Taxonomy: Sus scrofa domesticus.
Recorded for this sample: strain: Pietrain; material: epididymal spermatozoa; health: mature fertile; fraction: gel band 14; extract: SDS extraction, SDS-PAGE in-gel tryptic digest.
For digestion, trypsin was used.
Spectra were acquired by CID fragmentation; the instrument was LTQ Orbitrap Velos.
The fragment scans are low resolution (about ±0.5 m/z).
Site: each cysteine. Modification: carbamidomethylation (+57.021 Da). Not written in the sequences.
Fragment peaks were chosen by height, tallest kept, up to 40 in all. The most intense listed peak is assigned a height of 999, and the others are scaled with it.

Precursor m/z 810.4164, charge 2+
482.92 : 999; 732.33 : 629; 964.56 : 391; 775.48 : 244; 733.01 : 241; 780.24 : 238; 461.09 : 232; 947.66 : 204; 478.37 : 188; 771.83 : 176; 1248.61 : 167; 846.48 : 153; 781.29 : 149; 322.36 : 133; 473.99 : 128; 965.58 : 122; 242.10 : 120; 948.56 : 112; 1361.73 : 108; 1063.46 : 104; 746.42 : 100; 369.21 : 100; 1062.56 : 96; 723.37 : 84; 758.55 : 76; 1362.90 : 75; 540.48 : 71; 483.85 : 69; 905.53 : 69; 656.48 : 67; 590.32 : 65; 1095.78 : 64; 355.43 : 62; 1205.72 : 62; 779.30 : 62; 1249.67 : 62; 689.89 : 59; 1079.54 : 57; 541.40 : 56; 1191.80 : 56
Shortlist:
  LQIWDTAGQERFR - 0.65
  LQLWDTAGQERFR - 0.15
  IQLWDTAGQERFR - 0.15
The I/L forms fit the peaks equally well.
Identified fragments (top candidate): y2 (322.36), y3 (478.37), y8 (964.56), y8++ (482.92), y9 (1079.54), y9++ (540.48), y11++ (689.89), b2 (242.10), b3 (355.43), b5 (656.48), b12++ (723.37), y4-NH3 (590.32), y6-NH3 (775.48), y7-NH3 (846.48), y8-NH3 (947.66), y8-H2O++ (473.99), y9-NH3 (1062.56), y10-NH3 (1248.61), y11-NH3 (1361.73), y8-NH3 M+1 (948.56), y8 M+1 (965.58), y10-NH3 M+1 (1249.67), y11-NH3 M+1 (1362.90)